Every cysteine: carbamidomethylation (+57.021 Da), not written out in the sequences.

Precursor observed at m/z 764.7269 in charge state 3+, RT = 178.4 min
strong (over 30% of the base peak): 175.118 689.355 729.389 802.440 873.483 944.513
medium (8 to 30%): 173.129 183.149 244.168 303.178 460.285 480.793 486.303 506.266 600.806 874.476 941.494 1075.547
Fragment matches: y1 at 175.118, y4 at 460.285, y6 at 689.355, y7 at 802.440, y8 at 873.483, y9 at 944.513, y10 at 1075.547, a2 at 183.149
Ranking: {"LPIFSGQGASASTMAAINDLATR": 0.90}
Modifications: none; Chemical formula: C98H162N28O33S; Precursor mass error: +0.4 ppm; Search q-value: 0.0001; Protein: DUF1302 domain-containing protein (PA3923, Q9HX90); Protein positions: 330-352; Protein's organism: Pseudomonas aeruginosa; Precursor neutral mass: 2291.159 Da; Order taken from the database: L1-T13, N18-D19, L20-T22

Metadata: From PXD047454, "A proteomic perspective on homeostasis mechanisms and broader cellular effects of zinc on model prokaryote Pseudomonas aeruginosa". Taxon: Pseudomonas aeruginosa PAO1. Conditions of this sample: material: cells; medium: M9 minimal medium; time: 16 h (mid-log phase). Digestion protease: trypsin. The data come from Q Exactive.